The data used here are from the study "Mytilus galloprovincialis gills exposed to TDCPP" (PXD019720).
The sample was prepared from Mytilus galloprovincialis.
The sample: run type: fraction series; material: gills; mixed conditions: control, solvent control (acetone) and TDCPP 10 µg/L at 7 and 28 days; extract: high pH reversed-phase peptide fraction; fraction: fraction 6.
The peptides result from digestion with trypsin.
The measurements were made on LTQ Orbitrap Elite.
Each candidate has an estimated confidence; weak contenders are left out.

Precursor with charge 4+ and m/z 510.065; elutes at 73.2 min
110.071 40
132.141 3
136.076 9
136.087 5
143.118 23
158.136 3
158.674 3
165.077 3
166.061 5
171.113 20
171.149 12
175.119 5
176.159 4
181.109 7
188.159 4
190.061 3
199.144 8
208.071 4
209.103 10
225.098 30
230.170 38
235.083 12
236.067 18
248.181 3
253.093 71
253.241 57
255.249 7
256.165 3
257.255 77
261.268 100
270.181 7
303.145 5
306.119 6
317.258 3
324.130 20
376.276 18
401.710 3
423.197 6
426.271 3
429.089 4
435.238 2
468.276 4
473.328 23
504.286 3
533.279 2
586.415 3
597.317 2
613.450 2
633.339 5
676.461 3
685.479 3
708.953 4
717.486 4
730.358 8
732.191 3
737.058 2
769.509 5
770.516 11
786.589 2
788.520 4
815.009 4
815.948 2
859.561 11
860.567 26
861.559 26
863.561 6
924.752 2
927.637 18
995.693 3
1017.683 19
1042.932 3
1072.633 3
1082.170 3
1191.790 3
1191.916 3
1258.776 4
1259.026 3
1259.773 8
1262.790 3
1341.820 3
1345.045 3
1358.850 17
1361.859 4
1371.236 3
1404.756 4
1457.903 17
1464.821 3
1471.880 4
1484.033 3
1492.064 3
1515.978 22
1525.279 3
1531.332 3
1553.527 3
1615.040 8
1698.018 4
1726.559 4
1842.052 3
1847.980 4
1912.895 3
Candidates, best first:
1. DHAVVVGIYRPPK(tmt)K(tmt)	near certain
Modifications: a TMT 6/10/11-plex tag on K13 and a TMT 6/10/11-plex tag on K14
Matched intensity: 30%
Cleavages seen: 7 of 13
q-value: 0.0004
Residues whose order the peaks leave open: D1-H2, G7-R10, P11-K13
Peak assignments: 110.071 is imm. H | 136.076 is imm. Y | 225.098 is a2 | 230.170 is intact tag | 235.083 is b2-H2O | 253.093 is b2 | 256.165 is internal-VVG | 270.181 is internal-AVV | 306.119 is b3-H2O | 324.130 is b3 | 376.276 is y1 | 423.197 is b4 | 708.953 is y8++ | 927.637 is y4 | 1515.978 is y9 | 1615.040 is y10